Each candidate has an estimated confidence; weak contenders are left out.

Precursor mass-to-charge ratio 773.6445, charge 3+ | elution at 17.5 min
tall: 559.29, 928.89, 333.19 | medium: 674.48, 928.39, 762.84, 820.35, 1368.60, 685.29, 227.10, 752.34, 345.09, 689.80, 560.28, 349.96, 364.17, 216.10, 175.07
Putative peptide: DSC(cam)TSEDGVLC(cam)SGRGDC(cam)VC(cam)GK
P(correct): 90%
Mods: carbamidomethylation on C3, carbamidomethylation on C11, carbamidomethylation on C17 and carbamidomethylation on C19
Elemental formula: C86H143N29O38S4
Matched intensity: 39%
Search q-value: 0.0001
Protein match: Integrin beta-6 (Itgb6, Q9Z0T9)
Position in protein: 581-601
Taxon: Mus musculus
Order not fixed by the main ion series: D1-T4, S5-E6, G8-V9, L10-V18, C19-K21
Peak annotations: a2+ = 175.07, b3-H2O+ = 345.09, y3+ = 364.17, y14++ = 762.84, y15++ = 820.35, y17++ = 928.39, y17++ isotope = 928.89, y12+ = 1368.60

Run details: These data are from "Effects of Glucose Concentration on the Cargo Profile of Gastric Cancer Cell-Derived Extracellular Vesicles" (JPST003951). This sample is of Mus musculus origin. Experimental condition: strain: GAN-KP gastric cancer cells; material: extracellular vesicles from conditioned medium. The peptides come from proteins digested with trypsin. MS/MS acquired on Q Exactive.